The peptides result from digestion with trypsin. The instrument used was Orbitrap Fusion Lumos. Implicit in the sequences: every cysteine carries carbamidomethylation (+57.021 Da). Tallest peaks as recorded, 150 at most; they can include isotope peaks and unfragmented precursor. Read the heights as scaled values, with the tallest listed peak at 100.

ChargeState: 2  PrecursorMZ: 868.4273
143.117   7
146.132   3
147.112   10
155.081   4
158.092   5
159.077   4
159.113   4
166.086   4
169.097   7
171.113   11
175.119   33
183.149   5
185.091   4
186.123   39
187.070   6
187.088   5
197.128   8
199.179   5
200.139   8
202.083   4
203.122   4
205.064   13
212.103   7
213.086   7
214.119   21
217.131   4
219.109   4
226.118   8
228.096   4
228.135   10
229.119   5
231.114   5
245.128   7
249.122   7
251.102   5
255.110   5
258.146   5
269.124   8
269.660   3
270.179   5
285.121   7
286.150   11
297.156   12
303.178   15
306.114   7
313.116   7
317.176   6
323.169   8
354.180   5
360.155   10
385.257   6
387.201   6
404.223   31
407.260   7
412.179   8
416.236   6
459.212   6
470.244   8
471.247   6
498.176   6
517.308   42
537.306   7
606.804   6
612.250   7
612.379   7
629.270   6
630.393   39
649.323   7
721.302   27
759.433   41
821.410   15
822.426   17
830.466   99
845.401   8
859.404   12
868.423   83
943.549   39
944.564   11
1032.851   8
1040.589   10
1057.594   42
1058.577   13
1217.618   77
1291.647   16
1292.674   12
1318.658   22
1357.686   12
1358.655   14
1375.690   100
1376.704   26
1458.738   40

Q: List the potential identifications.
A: NVM[Oxidation]GTCNLAEILTQR
Posterior probability: 99%

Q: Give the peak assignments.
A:
175.119 y1
303.178 y2
404.223 y3
517.308 y4
630.393 y5
759.433 y6
830.466 y7
943.549 y8
1057.594 y9
1217.618 y10
1318.658 y11
1375.690 y12
214.119 b2
158.092 y1-NH3
286.150 y2-NH3
387.201 y3-NH3
612.379 y5-H2O
1040.589 y9-NH3
1357.686 y12-H2O
1358.655 y12-NH3
1458.738 y13-CH4SO
297.156 b3-CH4SO
186.123 a2
859.404 parent-H2O^2
868.423 parent^2
159.077 internal GT
205.064 internal M[Oxidation]G
1376.704 y12+i

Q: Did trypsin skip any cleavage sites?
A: No, none.

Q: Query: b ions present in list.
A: b2.

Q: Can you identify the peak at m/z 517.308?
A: What appears at m/z 517.308 is y4, namely the last 4 residues (LTQR), charge 1+.

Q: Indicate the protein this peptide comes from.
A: Band 7 domain-containing protein (g.21155, A0A1B6ENN2, Cuerna arida), residues 151 to 165.